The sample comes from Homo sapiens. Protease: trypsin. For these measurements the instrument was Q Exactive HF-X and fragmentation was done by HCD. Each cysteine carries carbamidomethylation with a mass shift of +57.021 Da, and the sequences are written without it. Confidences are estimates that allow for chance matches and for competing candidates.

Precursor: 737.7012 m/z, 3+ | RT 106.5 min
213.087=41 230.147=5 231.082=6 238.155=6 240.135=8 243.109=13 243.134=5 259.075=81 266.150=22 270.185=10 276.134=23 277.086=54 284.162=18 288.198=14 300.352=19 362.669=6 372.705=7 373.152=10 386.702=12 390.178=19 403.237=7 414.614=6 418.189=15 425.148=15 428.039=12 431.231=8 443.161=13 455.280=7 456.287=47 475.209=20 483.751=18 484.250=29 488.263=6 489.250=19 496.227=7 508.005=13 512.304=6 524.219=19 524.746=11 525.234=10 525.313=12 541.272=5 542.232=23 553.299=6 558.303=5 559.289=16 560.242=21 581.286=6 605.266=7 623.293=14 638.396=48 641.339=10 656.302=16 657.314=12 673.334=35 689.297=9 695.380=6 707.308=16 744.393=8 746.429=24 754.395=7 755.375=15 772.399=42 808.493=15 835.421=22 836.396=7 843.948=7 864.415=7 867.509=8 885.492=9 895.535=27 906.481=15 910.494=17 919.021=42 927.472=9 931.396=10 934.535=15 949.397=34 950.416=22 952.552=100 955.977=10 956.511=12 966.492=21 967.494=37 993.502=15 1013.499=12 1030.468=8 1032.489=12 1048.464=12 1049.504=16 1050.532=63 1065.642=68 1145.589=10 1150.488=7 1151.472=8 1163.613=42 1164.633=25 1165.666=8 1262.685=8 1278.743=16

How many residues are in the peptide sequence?
Its length is 20 residues.

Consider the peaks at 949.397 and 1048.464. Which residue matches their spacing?
gap=99.067; residue=valine (V); residue mass=99.068

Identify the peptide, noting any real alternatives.
EM(+15.99)PSVFQNVLGSAVLS(+79.97)PAHK(+4.03), 0.99

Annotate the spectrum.
952.552 y10-H3PO4
259.075 b2-H2O
1065.642 y11-H3PO4
1050.532 y10
277.086 b2
638.396 y6-H3PO4
456.287 y4
1163.613 y11
919.021 y18-H3PO4++
213.087 b2-CH4SO
673.334 internal-PSVFQN
949.397 b8
895.535 y9-H3PO4
542.232 b5-H2O
276.134 internal-FQ
266.150 internal-PSV-H2O
560.242 b5
390.178 internal-FQN
489.250 internal-VFQN
284.162 internal-PSV
707.308 b6
559.289 internal-PSVFQ
1278.743 y13-H3PO4
993.502 y9
906.481 y8
808.493 y8-H3PO4
623.293 y5
288.198 y2
443.161 b4-H2O
243.109 internal-QN
525.313 y5-H3PO4
1048.464 b9
1145.589 y11-H2O
270.185 y2-H2O
931.396 b8-H2O
689.297 b6-H2O
431.231 internal-PSVF
1262.685 y12
1030.468 b9-H2O
744.393 y14-NH3++
605.266 y5-H2O

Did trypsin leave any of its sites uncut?
None present.

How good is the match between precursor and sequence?
theoretical_mz=737.6988; error=+3.3 ppm.

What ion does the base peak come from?
m/z 952.552 is assigned as y10-H3PO4, that is, the last 10 residues (GSAVLSPAHK), charge 1+ after loss of phosphoric acid.